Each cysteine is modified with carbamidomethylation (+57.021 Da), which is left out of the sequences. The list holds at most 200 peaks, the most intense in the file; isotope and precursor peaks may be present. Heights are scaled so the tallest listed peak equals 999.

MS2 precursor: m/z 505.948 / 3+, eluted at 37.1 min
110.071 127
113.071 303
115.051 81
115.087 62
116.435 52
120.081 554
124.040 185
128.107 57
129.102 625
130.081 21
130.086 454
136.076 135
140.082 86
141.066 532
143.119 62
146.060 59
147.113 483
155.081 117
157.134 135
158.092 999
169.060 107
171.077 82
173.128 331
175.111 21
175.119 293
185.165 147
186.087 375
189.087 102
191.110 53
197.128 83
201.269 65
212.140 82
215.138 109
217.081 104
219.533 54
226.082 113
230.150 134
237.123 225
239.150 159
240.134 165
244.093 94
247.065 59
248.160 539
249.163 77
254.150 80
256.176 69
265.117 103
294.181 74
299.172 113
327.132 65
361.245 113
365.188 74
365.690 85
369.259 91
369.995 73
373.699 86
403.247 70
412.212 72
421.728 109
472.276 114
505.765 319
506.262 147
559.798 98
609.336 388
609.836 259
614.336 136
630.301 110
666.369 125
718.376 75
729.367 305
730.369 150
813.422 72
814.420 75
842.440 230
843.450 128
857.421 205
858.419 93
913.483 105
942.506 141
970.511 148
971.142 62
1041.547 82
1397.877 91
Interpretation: NAIVRFPNDQLTK 0.99
Mods: none | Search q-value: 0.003 | From protein: Myeloperoxidase (Mpo, A0A0G2K1A2) | Observed mass: 1514.822 Da | Order not shown by the fragments: N1-A2, R5-P7, N8-Q10
Fragment matches: imm F (120.081) | y1-H2O (129.102) | y1-NH3 (130.086) | y1 (147.113) | a2 (158.092) | b2-NH3 (169.060) | b2 (186.087) | y2-H2O (230.150) | y2 (248.160) | y2 13C (249.163) | b3 (299.172) | internal PND (327.132) | y3 (361.245) | internal IVR (369.259) | internal VRF (403.247) | y4-NH3 (472.276) | y9^2+ (559.798) | y10^2+ (609.336) | y10^2+ 13C (609.836) | y6 (718.376)

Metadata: The sample is from Rattus rattus. Conditions of this sample: material: limb bone; extract: acid-insoluble guanidine hydrochloride extract. Proteins were proteolysed with trypsin. What were the spectra measured on? Q Exactive HF.